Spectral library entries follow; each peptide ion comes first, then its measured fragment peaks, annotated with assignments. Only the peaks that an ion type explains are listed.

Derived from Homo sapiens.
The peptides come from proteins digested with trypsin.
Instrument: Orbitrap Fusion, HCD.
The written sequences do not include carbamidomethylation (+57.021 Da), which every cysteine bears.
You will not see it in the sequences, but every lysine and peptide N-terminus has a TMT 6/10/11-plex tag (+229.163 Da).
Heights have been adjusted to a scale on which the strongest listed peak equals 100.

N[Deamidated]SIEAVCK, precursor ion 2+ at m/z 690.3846
230.170:100 "cleaved tag"
345.197:64 "b1"
376.275:47 "y1"
404.235:12 "a2"
432.229:42 "b2"
517.319:21 "a3"
536.307:67 "y2"
545.313:36 "b3"
635.375:34 "y3"
646.362:17 "a4"
674.356:76 "b4"
681.380:41 "precursor-H2O^2"
706.412:64 "y4"
717.395:7 "a5"
745.393:69 "b5"
816.470:7 "a6"
817.442:8 "y5-H2O"
835.456:49 "y5"
844.462:58 "b6"
948.539:24 "y6"
976.499:6 "a7"
1004.496:17 "b7"
1035.570:57 "y7"
Posterior probability: 99%